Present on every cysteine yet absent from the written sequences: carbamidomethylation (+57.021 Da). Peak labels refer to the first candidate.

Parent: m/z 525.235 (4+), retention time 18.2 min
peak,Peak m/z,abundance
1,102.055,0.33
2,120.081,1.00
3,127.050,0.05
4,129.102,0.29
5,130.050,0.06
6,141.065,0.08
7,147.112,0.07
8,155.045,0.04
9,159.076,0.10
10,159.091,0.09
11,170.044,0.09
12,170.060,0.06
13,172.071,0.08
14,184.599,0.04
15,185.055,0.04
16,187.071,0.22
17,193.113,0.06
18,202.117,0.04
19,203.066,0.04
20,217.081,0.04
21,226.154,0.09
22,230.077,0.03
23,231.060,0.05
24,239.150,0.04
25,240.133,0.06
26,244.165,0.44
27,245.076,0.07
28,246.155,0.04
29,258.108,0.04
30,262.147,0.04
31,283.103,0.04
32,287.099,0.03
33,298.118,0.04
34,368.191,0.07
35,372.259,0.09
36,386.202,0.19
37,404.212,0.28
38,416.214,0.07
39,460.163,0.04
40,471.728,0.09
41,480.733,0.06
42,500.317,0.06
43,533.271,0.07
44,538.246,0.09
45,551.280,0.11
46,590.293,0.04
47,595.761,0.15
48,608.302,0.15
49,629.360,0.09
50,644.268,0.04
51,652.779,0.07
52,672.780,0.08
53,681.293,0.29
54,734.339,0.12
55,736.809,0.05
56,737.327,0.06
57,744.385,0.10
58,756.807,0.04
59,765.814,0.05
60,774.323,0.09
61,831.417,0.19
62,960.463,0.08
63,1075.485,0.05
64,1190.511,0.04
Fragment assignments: y1 147.112 | y2 244.165 | y3 372.259 | y4 500.317 | y5 629.360 | y6 744.385 | y7 831.417 | y7^2 416.214 | y8 960.463 | y8^2 480.733 | y9 1075.485 | y9^2 538.246 | y10 1190.511 | y10^2 595.761 | y11^2 652.779 | y12^2 681.293 | y14^2 774.323 | b4 404.212 | b5 551.280 | b6 608.302 | y1-H2O 129.102 | y2-H2O 226.154 | y8-H2O^2 471.728 | y11-NH3^2 644.268 | y12-NH3^2 672.780 | y13-H2O^2 736.809 | y14-NH3^2 765.814 | b4-H2O 386.202 | b5-H2O 533.271 | b6-H2O 590.293 | GE-CO internal 159.076 | GN internal 172.071 | SD-H2O internal 185.055 | GE internal 187.071 | SD internal 203.066 | ES internal 217.081 | ND internal 230.077 | DD internal 231.060 | DE internal 245.076 | EQ internal 258.108 | GND internal 287.099 | SDEQ internal 460.163 | immonium E 102.055 | immonium F 120.081
Proposed sequence: KTSSFGEGNDDESDEQKPK, 0.99
Molecular formula: C85H132N24O38 | Calculated mass: 2096.9134 Da | Explained intensity: 83% | Source protein: Uncharacterized protein (AXG93_1998s1250, A0A176VPV7) | Protein positions: 337-355 | Neutral mass: 2096.911 Da

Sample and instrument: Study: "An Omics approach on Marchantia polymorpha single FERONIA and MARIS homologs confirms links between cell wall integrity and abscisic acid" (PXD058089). The origin of the sample is Marchantia polymorpha. The enzyme used for digestion was trypsin. The peptide ions were fragmented by HCD; the mass spectrometer was Q Exactive Plus.